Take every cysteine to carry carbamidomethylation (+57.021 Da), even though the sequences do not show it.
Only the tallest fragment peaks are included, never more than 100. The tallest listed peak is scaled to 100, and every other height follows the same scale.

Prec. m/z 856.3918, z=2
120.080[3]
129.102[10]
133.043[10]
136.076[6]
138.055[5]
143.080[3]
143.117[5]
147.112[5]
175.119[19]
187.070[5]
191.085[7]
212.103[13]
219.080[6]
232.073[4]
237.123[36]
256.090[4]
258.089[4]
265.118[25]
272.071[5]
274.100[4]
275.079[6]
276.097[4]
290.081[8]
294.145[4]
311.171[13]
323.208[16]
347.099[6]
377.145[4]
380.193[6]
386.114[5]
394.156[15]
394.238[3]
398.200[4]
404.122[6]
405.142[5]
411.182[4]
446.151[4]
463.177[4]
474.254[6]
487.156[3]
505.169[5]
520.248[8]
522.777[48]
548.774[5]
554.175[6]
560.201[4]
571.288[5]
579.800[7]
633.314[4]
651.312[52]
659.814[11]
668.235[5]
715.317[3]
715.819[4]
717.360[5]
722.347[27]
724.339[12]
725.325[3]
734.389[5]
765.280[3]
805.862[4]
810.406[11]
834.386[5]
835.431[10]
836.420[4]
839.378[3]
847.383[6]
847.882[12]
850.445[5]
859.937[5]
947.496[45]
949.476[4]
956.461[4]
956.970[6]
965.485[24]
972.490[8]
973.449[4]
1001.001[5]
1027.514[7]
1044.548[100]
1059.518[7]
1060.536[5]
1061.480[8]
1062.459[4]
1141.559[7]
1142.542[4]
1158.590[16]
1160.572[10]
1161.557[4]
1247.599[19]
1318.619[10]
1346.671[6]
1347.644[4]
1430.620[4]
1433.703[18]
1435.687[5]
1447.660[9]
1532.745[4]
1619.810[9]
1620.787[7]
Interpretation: TYECNPPKAPSYER
Match confidence: 0.99
Could also be: none
Mods: only the fixed ones; Elemental formula: C74H110N20O25S; Intensity explained: 61%; Backbone bonds with an ion: 10 of 13; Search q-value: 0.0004; From protein: Beta-2-glycoprotein 1 (LOC127354283, A0A8C4HII0); Organism: Dicentrarchus labrax; Observed mass: 1710.769 Da; Residues whose order the peaks leave open: P10-E13
Labelled peaks: 133.043 immonium C(cam), 136.076 immonium Y, 175.119 y1, 212.103 int(NP), 237.123 a2, 265.118 b2, 272.071 int(EC-H2O), 275.079 int(CN), 290.081 int(EC), 323.208 int(PPK), 386.114 int(ECN-H2O), 394.156 b3, 404.122 int(ECN), 474.254 y8++, 522.777 y9++, 571.288 y10-NH3++, 579.800 y10++, 651.312 y5, 659.814 y11++, 668.235 b5, 715.819 y12-NH3++, 722.347 y6, 724.339 y12++, 765.280 b6, 805.862 y13++, 847.383 precursor-H2O++, 847.882 precursor-NH3++, 850.445 y7, 947.496 y8, 1027.514 y9-NH3, 1044.548 y9, 1061.480 b9, 1141.559 y10-NH3, 1158.590 y10, 1318.619 y11, 1430.620 y12-NH3, 1447.660 y12

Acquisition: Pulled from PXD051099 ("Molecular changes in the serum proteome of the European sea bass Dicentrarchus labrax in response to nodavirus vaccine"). Sample: Dicentrarchus labrax. The protease used was trypsin. The mass spectrometer used for acquisition was Orbitrap Exploris 480.